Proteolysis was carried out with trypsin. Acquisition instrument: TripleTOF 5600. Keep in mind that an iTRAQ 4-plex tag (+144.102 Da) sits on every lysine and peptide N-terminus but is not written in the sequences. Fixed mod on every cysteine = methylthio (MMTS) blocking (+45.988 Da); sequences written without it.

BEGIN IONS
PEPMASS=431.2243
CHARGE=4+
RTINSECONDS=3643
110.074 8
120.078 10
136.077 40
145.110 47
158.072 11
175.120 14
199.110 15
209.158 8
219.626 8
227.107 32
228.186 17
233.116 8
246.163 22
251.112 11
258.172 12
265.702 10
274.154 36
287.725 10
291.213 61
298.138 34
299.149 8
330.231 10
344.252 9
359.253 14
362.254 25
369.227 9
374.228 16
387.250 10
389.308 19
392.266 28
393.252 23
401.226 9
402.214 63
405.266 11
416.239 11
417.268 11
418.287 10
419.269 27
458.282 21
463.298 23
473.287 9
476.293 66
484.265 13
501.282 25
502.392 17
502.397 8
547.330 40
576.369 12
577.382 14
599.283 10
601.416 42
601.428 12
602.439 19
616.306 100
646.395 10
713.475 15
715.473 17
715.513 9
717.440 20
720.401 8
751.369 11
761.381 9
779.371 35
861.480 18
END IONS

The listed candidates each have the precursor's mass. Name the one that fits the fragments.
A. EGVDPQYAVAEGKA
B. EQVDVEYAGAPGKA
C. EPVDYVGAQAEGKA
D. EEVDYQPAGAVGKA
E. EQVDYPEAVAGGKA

Answer: E
How many b and y ions does each candidate match? 3 for A, 6 for B, 3 for C, 5 for D and 11 for E.

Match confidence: firm, 99%
Ions assigned:
362.25  y2
419.27  y3
476.29  y4
547.33  y5
646.40  y6
717.44  y7
274.15  b1
402.21  b2
501.28  b3
616.31  b4
779.37  b5
458.28  y4-H2O
599.28  b4-NH3
473.29  a3
298.14  internal PEA
387.25  internal GGK
136.08  immonium Y
145.11  intact tag